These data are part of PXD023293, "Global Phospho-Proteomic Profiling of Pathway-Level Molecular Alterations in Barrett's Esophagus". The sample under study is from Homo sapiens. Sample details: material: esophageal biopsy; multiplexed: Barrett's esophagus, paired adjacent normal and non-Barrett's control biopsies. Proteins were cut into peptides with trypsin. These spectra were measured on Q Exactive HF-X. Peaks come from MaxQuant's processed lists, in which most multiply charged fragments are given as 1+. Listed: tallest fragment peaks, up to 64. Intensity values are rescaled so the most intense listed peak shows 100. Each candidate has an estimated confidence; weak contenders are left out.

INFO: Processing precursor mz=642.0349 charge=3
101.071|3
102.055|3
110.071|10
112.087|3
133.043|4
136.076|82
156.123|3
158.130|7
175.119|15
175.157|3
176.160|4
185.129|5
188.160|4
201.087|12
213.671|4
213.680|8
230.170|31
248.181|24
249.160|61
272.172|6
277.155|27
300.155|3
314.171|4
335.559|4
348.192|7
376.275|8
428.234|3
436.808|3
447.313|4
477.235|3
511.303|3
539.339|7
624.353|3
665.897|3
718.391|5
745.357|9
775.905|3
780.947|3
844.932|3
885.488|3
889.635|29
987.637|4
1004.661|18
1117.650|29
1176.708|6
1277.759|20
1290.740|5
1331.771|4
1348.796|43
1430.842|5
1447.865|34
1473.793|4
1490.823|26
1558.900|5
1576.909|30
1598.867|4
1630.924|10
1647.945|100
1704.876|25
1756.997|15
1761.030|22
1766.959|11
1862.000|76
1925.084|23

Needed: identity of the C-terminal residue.
Arginine (R)

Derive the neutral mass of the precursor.
M = (m/z − 1.00728) × 3 = 1923.083 Da.

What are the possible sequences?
{"YLAEVATGDDK(+229.16)K(+229.16)R": "very strong"}

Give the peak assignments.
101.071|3 [n/a]
102.055|3 [E immonium]
110.071|10 [n/a]
112.087|3 [R-17 immonium]
133.043|4 [n/a]
136.076|82 [Y immonium]
156.123|3 [n/a]
158.130|7 [n/a]
175.119|15 [y1]
175.157|3 [n/a]
176.160|4 [n/a]
185.129|5 [LA internal]
188.160|4 [n/a]
201.087|12 [AE internal]
213.671|4 [n/a]
213.680|8 [n/a]
230.170|31 [cleaved tag]
248.181|24 [n/a]
249.160|61 [a2]
272.172|6 [n/a]
277.155|27 [b2]
300.155|3 [AEV internal]
314.171|4 [LAE internal]
335.559|4 [n/a]
348.192|7 [b3]
376.275|8 [n/a]
428.234|3 [n/a]
436.808|3 [y3-17^2]
447.313|4 [n/a]
477.235|3 [b4]
511.303|3 [n/a]
539.339|7 [n/a]
624.353|3 [n/a]
665.897|3 [y8-18^2]
718.391|5 [n/a]
745.357|9 [n/a]
775.905|3 [n/a]
780.947|3 [n/a]
844.932|3 [n/a]
885.488|3 [n/a]
889.635|29 [y3]
987.637|4 [y4-17]
1004.661|18 [y4]
1117.650|29 [n/a]
1176.708|6 [y6]
1277.759|20 [y7]
1290.740|5 [n/a]
1331.771|4 [y8-17]
1348.796|43 [y8]
1430.842|5 [y9-17]
1447.865|34 [y9]
1473.793|4 [n/a]
1490.823|26 [n/a]
1558.900|5 [y10-18]
1576.909|30 [y10]
1598.867|4 [n/a]
1630.924|10 [y11-17]
1647.945|100 [y11]
1704.876|25 [n/a]
1756.997|15 [n/a]
1761.030|22 [y12]
1766.959|11 [n/a]
1862.000|76 [n/a]
1925.084|23 [n/a]